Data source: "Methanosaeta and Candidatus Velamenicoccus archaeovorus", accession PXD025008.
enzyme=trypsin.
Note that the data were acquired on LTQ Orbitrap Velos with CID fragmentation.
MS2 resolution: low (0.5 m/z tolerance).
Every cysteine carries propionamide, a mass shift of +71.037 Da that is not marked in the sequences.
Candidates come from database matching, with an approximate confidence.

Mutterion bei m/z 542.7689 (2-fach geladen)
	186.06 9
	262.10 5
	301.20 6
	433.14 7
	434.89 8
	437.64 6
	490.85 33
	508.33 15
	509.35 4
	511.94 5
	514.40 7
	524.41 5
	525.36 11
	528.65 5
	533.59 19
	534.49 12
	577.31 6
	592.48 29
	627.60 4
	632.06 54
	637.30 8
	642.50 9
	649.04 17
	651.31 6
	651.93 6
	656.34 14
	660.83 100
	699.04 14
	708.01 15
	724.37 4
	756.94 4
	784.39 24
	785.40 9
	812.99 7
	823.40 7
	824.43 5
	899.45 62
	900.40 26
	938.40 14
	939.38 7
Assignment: GKDFEFVDK (very strong, 99%)
Mods: none; Molecular formula: C50H73N11O16; Share of listed intensity explained: 39%; Bonds covered: 8 of 8; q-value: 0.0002; Precursor neutral mass: 1083.523 Da; Order not shown by the fragments: none
Marked peaks: [(262.10, "y2"), (508.33, "y4"), (637.30, "y5"), (784.39, "y6"), (899.45, "y7"), (514.40, "y8^2+"), (186.06, "b2"), (301.20, "b3"), (577.31, "b5"), (724.37, "b6"), (823.40, "b7"), (938.40, "b8"), (533.59, "p-H2O^2+"), (509.35, "y4 isotope"), (785.40, "y6 isotope"), (824.43, "b7 isotope"), (900.40, "y7 isotope"), (939.38, "b8 isotope")]